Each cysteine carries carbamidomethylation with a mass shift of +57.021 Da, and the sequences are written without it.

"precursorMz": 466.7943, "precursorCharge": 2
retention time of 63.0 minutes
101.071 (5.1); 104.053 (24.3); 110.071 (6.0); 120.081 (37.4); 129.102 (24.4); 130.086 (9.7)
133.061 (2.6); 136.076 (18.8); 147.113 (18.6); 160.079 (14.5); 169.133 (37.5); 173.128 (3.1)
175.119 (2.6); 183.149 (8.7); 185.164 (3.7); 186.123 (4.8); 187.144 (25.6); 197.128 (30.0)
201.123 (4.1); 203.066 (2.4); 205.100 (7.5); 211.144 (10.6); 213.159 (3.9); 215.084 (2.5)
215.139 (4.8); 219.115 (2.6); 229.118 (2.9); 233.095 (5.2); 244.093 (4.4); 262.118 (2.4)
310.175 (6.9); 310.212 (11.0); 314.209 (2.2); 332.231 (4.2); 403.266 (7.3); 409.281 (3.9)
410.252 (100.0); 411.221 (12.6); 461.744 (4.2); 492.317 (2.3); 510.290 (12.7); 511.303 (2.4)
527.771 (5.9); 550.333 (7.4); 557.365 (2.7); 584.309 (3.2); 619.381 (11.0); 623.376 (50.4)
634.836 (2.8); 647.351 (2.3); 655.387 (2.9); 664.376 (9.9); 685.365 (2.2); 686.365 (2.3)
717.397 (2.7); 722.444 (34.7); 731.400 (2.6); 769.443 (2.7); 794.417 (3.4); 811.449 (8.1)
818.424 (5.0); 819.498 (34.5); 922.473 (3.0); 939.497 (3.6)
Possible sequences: {"IPVIVTYK": 0.99}
Monoisotopic mass: 931.5743 Da; Precursor error: -0.2 ppm; Cleavages seen: 7 of 7; Residues whose order the peaks leave open: none
Peak annotations: 129.102 -> y1-H2O; 130.086 -> y1-NH3; 136.076 -> imm. Y; 147.113 -> y1; 169.133 -> internal PV-CO; 173.128 -> internal VT-CO; 183.149 -> a2; 185.164 -> internal VI-CO; 197.128 -> internal PV; 201.123 -> internal VT; 211.144 -> b2; 213.159 -> internal VI; 310.175 -> y2; 310.212 -> b3; 314.209 -> internal IVT; 409.281 -> internal PVIV; 410.252 -> y7 2+; 411.221 -> y3; 510.290 -> y4; 623.376 -> y5; 722.444 -> y6; 819.498 -> y7
Likely interfering peptide: MTIDQFNFAGKK, charge 3, m/z 467.24; its peaks: 233.095 -> b2; 332.231 -> y3; 403.266 -> y4; 550.333 -> y5; 664.376 -> y6; 811.449 -> y7

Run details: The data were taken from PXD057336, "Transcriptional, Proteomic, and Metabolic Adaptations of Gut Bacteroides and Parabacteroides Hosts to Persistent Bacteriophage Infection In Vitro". The study asks how gut Bacteroides and Parabacteroides hosts adapt to persistent phage infection (crAss-like and other phages), allowing phage and host to coexist. Four phage-host pairs were serially co-cultured with phage, or without phage as controls, for 5 days in FAB medium, with 4 biological replicates each. Cell pellets and culture supernatants were collected at mid-log phase on day 5 for proteomics. Protease used: trypsin. Instrument: Orbitrap Exploris 480, HCD.